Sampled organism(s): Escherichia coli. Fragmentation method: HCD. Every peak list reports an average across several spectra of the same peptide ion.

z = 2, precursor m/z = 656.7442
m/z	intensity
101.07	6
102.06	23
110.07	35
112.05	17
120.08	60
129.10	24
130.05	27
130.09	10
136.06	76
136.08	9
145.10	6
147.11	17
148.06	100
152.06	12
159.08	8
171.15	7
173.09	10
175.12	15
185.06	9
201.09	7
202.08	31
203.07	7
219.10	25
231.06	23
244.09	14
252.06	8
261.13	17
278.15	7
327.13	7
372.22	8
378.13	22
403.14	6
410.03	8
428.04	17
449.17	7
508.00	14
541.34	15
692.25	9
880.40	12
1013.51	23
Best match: DDFANETADDAE
Certainty: 99%
Modifications: none | Molecular formula: C52H73N13O27 | Matched intensity: 42% | Cleavages seen: 6 of 11 | Source protein: Small ribosomal subunit protein bS6 (rpsF, P02358)
Peak annotations: 148.06 y1, 219.10 y2, 231.06 b2, 378.13 b3, 449.17 b4, 692.25 b6, 130.05 y1-H2O, 201.09 y2-H2O, 203.07 a2, 403.14 internal-TADD, 102.06 immonium E, 120.08 immonium F